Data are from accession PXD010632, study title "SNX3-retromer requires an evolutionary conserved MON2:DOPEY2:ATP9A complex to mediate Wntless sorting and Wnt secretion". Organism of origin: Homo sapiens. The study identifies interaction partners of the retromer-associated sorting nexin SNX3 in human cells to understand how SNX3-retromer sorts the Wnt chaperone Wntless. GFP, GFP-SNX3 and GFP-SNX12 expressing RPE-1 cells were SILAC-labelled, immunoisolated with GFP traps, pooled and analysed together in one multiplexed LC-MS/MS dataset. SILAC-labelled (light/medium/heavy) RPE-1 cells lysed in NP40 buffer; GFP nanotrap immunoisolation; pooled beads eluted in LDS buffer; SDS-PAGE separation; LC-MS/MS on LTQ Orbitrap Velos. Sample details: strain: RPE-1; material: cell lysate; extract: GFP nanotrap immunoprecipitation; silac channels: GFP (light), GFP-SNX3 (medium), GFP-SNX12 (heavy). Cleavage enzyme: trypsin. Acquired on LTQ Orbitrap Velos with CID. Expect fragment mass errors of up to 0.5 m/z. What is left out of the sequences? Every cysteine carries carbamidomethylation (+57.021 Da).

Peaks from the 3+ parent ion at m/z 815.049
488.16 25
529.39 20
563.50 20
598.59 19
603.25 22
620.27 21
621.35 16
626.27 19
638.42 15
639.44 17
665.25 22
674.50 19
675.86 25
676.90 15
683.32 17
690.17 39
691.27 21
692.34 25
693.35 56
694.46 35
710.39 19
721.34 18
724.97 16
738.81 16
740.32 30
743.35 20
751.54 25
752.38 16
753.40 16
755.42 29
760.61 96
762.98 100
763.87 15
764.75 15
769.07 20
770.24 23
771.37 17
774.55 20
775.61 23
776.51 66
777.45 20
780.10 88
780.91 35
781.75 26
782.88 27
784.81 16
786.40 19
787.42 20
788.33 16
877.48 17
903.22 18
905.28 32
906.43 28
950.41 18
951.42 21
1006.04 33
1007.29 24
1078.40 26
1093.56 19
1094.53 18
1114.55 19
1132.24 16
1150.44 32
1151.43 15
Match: K[Label:13C(6)15N(2)]IAELEEEQSQGSTTNSDWM[Oxidation]K[Label:13C(6)15N(2)]
Certainty: 99%
Elemental formula: C88[13C]12H159N23[15N]4O41S; Calculated mass: 2442.1191 Da; Matched intensity: 19%; Source protein: Microtubule-associated protein 1B (MAP1B, P46821); Position in protein: 327-347; Measured neutral mass: 2442.125 Da; Residues whose order the peaks leave open: K1-E6, S10-Q11, S13-T14, T15-N16, W19-K21
Interpreted peaks:
690.17  y5+
905.28  y7+
1150.44  y10+
1078.40  b9+
488.16  y3+
675.86  b12++
692.34  b6+
603.25  y4+
691.27  y5+ 13C
950.41  b8+
877.48  b16++
683.32  y12++
1151.43  y10+ 13C